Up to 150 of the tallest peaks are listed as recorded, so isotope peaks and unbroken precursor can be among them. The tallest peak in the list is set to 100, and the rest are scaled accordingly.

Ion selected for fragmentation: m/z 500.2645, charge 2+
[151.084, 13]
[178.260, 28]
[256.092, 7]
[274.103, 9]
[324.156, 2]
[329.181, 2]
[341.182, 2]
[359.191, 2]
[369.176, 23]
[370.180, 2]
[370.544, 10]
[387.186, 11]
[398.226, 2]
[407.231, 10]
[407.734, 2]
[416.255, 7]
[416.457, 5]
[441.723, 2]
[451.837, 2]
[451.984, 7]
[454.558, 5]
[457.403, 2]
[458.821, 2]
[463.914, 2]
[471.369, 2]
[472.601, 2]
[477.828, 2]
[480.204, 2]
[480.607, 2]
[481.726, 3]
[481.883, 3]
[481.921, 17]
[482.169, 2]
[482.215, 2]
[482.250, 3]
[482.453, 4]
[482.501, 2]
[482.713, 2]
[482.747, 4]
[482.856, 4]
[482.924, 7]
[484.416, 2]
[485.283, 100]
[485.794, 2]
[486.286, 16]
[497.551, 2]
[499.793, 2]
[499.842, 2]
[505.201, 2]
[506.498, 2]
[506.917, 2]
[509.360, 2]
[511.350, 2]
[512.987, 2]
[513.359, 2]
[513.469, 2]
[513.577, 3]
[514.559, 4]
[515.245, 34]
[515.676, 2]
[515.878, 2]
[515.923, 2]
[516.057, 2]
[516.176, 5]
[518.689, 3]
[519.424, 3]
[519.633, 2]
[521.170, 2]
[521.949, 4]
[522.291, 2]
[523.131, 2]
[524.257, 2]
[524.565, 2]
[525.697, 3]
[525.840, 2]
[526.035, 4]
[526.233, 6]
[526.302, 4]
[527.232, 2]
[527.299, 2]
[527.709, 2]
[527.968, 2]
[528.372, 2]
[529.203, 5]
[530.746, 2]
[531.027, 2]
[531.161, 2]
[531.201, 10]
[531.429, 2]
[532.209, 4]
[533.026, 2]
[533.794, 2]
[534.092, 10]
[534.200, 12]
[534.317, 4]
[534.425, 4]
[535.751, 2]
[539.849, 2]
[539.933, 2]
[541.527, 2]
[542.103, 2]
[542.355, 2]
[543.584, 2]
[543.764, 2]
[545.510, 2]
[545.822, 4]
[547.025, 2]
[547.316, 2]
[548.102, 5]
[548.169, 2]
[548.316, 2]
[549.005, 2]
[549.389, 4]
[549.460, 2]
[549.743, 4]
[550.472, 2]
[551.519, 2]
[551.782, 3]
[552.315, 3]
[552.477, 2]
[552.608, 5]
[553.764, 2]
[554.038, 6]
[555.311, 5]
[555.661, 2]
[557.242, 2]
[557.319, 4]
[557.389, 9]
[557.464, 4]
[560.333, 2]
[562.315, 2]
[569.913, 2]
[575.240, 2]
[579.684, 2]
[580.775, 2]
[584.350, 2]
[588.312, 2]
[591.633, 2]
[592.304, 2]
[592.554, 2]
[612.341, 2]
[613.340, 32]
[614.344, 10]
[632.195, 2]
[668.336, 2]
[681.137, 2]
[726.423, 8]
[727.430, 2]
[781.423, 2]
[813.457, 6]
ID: DASLQPRNV, 99%
Mods: none | Molecular formula: C41H70N14O15 | Monoisotopic mass: 998.5145 Da | Share of listed intensity explained: 40% | Bond coverage: 5 of 8 | Protein: E3 ubiquitin-protein ligase RNF114 (RNF114, Q9Y508) | Position in protein: 127-135 | Species: Homo sapiens | Stretches of unproven order: D1-A2, P6-N8
Marked peaks: y4 at 485.283 | b5 at 515.245 | y5 at 613.340 | b4-H2O at 369.176 | y4 13C at 486.286 | b4 at 387.186 | y7^2 at 407.231 | y5 13C at 614.344 | b3 at 274.103 | y6 at 726.423 | b3-H2O at 256.092 | y7 at 813.457 | y7-H2O^2 at 398.226 | y6 13C at 727.430 | b4-H2O 13C at 370.180 | internal-SLQ at 329.181 | a4 at 359.191 | y7^2 13C at 407.734 | b8^2 at 441.723

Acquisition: The sample analysed here came from Homo sapiens. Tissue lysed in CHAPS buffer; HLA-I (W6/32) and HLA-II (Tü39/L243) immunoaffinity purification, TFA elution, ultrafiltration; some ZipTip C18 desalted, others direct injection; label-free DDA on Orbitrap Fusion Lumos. Experimental condition: material: brain tumor tissue; clinical group: medulloblastoma; extract: HLA class I immunoprecipitation (W6/32). The analysis was done without digesting the sample with a protease. Spectra from Orbitrap Fusion Lumos, fragmentation method CID.